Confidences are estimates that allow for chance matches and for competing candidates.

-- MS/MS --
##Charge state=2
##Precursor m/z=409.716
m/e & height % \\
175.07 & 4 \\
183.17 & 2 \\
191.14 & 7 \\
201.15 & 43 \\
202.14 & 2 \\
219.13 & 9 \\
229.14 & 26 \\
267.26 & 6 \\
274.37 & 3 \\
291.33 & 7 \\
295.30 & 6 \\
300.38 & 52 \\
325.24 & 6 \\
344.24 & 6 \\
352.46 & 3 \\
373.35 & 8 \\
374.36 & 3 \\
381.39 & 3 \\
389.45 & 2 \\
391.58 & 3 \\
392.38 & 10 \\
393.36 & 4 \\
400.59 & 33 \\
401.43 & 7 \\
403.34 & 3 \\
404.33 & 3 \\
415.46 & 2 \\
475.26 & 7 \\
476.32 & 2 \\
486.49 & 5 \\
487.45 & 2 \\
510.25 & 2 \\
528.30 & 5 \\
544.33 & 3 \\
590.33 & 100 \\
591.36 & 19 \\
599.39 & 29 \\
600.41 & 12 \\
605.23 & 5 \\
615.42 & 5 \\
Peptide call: DIDAISGK
P(correct): 99%
Next best: -
Observed mass: 817.417 Da
Order taken from the database: D1-I2, G7-K8
Peak labels:
- 291.33: y3 +SGK
- 404.33: y4 +I
- 475.26: y5 +A
- 590.33: y6 +D
- 229.14: b2 +DI
- 344.24: b3 +D
- 528.30: b5 +AI
- 615.42: b6 +S
- 510.25: b5-H2O
- 201.15: a2
- 400.59: precursor-H2O++
- 476.32: y5 M+1
- 591.36: y6 M+1

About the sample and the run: The study covers Bathymodiolus thermophilus and Bathymodiolus azoricus. Sample conditions: material: gill tissue. The digest was prepared with trypsin. Fragment m/z values are accurate only to about 0.5.